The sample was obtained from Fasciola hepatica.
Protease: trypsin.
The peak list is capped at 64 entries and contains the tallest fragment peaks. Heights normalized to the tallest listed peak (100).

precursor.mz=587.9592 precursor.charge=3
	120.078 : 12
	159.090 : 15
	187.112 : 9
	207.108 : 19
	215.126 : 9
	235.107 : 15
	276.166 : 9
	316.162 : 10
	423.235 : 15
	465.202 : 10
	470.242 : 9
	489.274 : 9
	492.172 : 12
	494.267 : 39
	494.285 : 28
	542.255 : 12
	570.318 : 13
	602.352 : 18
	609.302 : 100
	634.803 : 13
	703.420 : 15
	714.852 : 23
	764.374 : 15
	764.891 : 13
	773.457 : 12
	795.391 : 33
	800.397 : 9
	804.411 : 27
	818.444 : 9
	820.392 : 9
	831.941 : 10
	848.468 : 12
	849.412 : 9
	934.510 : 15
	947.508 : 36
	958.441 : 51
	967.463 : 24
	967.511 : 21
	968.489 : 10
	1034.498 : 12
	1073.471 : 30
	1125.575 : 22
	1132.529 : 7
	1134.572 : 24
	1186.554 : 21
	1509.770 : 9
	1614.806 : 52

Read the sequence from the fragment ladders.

A precursor at m/z 587.9592 with charge 3+ means a neutral mass of 1760.856 Da.

In the y series, reading runs from the C-terminus and begins at water plus a proton (19.018):
y2 276.166: +257.148 = a gap that may be E + K, or R + T (this step gives no order)
y3 423.235: +147.069 = F
y4 494.267: +71.032 = A
y5 609.302: +115.035 = D
y6 795.391: +186.089 = W
y7 958.441: +163.050 = Y
y8 1073.471: +115.030 = D
y9 1186.554: +113.083 = L/I
y? 1614.806: +428.252 = a gap, left open
Interval from the last y ion to the full peptide (MH+): 147.06 = F

The b ions, taken from the N-terminus, build up from a proton (1.007):
b2 235.107: +234.100 = a gap that may be A + Y, or F + S, or H + P (this step gives no order)
b? 804.411: +569.304 = a gap, left open

b 235.107 plus y 1614.806 differs from the neutral mass plus two protons by 87.04 = S
b 235.107 plus y 1186.554 differs from the neutral mass plus two protons by 341.21 = a gap, left open

That gives FS[gap 341.21]LDYWDAF[gap 257.148]; these steps do not settle the rest. L stands for leucine or isoleucine, which have the same mass.

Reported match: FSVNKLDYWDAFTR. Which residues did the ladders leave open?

Gap 341.21 -> VNK (341.206)
Gap 257.148 -> TR (257.149)
Whole peptide: calculated 1760.852 Da, measured 1760.856.

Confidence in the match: 99%
Peak identities: 276.166 [y_2]; 423.235 [y_3]; 494.267 [y_4]; 609.302 [y_5]; 795.391 [y_6]; 958.441 [y_7]; 1073.471 [y_8]; 1186.554 [y_9]; 714.852 [y_11(2+)]; 764.374 [y_12(2+)]; 1614.806 [y_13]; 235.107 [b_2]; 804.411 [b_7]; 634.803 [b_10(2+)]; 1509.770 [y_12-18]; 316.162 [b_3-18]; 159.090 [W immonium]